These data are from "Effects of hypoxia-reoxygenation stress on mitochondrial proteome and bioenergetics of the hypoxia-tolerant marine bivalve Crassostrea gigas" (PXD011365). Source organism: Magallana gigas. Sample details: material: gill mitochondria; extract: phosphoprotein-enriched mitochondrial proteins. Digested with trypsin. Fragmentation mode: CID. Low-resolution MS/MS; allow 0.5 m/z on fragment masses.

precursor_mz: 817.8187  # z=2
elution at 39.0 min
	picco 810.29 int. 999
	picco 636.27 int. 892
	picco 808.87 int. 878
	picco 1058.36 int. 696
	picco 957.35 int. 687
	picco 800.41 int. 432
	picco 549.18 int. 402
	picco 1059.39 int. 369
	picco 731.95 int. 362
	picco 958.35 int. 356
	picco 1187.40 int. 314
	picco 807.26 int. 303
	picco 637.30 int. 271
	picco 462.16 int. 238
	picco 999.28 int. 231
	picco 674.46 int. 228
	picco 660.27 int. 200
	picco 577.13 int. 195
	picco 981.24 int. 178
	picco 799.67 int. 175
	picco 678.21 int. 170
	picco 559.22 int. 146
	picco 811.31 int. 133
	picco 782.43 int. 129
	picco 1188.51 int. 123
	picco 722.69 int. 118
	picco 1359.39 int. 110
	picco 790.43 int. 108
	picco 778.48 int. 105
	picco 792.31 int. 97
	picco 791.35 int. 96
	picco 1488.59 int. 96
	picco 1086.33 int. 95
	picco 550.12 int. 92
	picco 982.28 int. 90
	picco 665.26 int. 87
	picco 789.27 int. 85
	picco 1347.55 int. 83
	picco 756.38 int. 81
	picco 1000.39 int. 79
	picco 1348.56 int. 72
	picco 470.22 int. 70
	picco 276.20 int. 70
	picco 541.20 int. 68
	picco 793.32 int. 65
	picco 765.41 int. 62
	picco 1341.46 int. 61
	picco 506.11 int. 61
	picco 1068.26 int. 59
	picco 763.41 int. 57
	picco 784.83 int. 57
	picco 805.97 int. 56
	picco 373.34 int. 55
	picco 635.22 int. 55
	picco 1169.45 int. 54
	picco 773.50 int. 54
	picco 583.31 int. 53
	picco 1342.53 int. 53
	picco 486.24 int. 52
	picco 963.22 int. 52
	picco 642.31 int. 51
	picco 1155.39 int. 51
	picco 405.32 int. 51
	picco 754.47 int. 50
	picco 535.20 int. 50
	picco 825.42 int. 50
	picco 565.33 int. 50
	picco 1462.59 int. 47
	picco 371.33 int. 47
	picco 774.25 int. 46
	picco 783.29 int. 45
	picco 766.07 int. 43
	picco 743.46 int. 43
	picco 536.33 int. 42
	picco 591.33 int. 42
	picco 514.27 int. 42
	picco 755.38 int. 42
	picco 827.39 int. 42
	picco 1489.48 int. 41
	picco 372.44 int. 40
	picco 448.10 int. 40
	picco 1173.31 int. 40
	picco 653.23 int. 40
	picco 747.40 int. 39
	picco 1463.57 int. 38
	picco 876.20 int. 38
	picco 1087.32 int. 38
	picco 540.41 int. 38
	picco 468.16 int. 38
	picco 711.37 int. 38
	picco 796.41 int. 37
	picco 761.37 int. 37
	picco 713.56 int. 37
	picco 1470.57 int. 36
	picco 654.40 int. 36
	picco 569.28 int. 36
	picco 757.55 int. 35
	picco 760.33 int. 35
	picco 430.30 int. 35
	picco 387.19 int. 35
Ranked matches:
1) ATDC(cam)ETFC(pam)SSGEEK (confidence 0.90)
PTMs: carbamidomethylation on C4 and propionamide on C8 | Molecular formula: C64H99N17O29S2 | Calculated monoisotopic mass: 1633.6236 Da | Share of listed intensity explained: 76% | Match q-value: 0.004 | Observed mass: 1633.623 Da | Stretches of unproven order: G11-E12
Ion assignments: y2 = 276.20, y3-18 = 387.19, b4 = 448.10, y4 = 462.16, y5 = 549.18, y5 isotope = 550.12, b5-18 = 559.22, b5 = 577.13, y6 = 636.27, y6 isotope = 637.30, b6-18 = 660.27, y11-18^2 = 665.26, y11^2 = 674.46, b6 = 678.21, y12-18^2 = 722.69, y12^2 = 731.95, y13^2 = 782.43, y7-18 = 792.31, b7-18 = 807.26, p-18^2 = 808.87, y7 = 810.29, y7 isotope = 811.31, y8 = 957.35, y8 isotope = 958.35, b8-18 = 981.24, b8-18 isotope = 982.28, b8 = 999.28, b8 isotope = 1000.39, y9 = 1058.36, y9 isotope = 1059.39, b9-18 = 1068.26, b9 = 1086.33, b9 isotope = 1087.32, b10-18 = 1155.39, y10-18 = 1169.45, b10 = 1173.31, y10 = 1187.40, y10 isotope = 1188.51, b12-18 = 1341.46, b12-18 isotope = 1342.53, y11 = 1347.55, y11 isotope = 1348.56, b12 = 1359.39, y12 = 1462.59, y12 isotope = 1463.57, b13 = 1488.59, b13 isotope = 1489.48